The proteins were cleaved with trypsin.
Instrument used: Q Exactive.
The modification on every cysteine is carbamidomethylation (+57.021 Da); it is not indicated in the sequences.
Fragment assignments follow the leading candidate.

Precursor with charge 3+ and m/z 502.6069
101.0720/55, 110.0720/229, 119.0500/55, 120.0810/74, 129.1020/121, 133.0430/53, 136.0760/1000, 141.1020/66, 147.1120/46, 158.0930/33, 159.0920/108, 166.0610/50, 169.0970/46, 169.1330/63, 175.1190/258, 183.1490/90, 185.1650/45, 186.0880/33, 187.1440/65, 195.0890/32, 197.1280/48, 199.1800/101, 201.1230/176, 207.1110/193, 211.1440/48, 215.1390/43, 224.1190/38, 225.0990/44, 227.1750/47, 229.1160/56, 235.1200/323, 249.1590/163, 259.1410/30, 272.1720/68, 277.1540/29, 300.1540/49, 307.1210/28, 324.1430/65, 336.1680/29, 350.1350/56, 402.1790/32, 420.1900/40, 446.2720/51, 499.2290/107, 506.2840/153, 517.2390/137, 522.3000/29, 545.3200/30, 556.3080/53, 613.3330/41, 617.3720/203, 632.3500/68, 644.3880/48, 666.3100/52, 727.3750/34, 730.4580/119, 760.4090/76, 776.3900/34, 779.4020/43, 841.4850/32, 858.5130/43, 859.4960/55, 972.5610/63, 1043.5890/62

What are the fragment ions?
  175.12 y1
  617.37 y5
  730.46 y6
  858.51 y7
  972.56 y8
  1043.59 y9
  522.30 y9^2+
  350.14 b3
  158.09 y1-NH3
  841.49 y7-NH3
  207.11 a2
  300.15 internal ADI
  101.07 imm Q
  136.08 imm Y

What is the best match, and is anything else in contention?
1. YADIANQISNLKR (very high)

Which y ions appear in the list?
y1, y5, y6, y7, y8 and y9.

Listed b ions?
b3.

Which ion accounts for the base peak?
mz=136.0760; ion=imm Y; description=the immonium ion of tyrosine

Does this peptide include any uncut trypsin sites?
After K12; 1 in total.